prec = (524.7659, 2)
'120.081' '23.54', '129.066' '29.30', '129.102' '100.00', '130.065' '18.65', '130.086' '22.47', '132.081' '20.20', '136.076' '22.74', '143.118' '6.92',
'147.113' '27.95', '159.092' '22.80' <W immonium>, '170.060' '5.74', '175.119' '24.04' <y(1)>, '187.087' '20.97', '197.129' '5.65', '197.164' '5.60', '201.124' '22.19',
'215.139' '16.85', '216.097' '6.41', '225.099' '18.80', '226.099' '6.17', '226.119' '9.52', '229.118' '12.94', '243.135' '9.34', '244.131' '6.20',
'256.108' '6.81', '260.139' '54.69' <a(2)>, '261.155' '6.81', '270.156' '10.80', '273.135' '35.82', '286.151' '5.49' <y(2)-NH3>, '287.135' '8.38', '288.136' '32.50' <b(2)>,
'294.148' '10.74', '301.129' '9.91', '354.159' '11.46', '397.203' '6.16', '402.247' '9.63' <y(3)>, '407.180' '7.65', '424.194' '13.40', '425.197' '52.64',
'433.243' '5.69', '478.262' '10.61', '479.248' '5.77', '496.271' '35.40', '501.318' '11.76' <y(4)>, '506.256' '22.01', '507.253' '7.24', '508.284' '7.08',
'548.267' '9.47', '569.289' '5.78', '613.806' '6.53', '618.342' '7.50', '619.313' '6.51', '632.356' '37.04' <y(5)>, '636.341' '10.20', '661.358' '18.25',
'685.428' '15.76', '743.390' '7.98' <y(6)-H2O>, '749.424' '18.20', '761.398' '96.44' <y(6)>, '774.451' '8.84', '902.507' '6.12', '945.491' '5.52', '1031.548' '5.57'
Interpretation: TWEMVVQR
P(correct): 99%
Modifications: none
Monoisotopic mass: 1047.5172 Da
Error: +0.1 ppm
Intensity explained: 27%
Backbone bonds with an ion: 5 of 7

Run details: Recorded for this sample: strain: H9c2. The enzyme used for digestion was trypsin. How were the ions fragmented? By HCD.